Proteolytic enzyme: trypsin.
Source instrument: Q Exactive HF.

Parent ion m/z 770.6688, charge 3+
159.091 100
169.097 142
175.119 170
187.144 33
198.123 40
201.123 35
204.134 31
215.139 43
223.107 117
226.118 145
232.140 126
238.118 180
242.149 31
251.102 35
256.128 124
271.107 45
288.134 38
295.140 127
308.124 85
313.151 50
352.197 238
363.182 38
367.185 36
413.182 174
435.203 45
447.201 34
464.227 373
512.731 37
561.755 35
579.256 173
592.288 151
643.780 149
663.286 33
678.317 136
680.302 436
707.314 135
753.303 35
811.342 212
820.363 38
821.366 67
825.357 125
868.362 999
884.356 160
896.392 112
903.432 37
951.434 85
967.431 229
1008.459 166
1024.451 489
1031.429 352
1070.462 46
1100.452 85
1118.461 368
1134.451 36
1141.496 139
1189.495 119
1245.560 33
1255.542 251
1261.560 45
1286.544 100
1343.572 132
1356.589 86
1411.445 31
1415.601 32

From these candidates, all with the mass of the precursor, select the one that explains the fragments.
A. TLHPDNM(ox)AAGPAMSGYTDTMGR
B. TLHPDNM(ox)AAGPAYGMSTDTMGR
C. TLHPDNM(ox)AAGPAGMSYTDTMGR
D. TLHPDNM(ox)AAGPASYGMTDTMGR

Select D (TLHPDNM(ox)AAGPASYGMTDTMGR). Number of matched b and y ions: 20 for A, 20 for B, 20 for C and 23 for D.

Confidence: confident
Annotation: y8 = 868.362, b10 = 1024.451, y6 = 680.302, y4 = 464.227, y10 = 1118.461, y9 = 1031.429, b3 = 352.197, b9 = 967.431, y7 = 811.342, int PAS-H2O = 238.118, b7²⁺ = 413.182, y5 = 579.256, y1 = 175.119, y12²⁺ = 643.780, int AGP = 226.118, int PA = 169.097, b6 = 678.317, y13 = 1343.572, y2 = 232.140, b7 = 825.357, int PAS = 256.128, y11 = 1189.495, int SY-CO = 223.107, b8 = 896.392, y12 = 1286.544, int SYG = 308.124, y10-H2O = 1100.452, int GPAS = 313.151, b13-H2O = 1261.560, b2 = 215.139, y3 = 363.182, b9-CH4SO = 903.432, b10²⁺ = 512.731, int SY = 251.102, y4-NH3 = 447.201, a2 = 187.144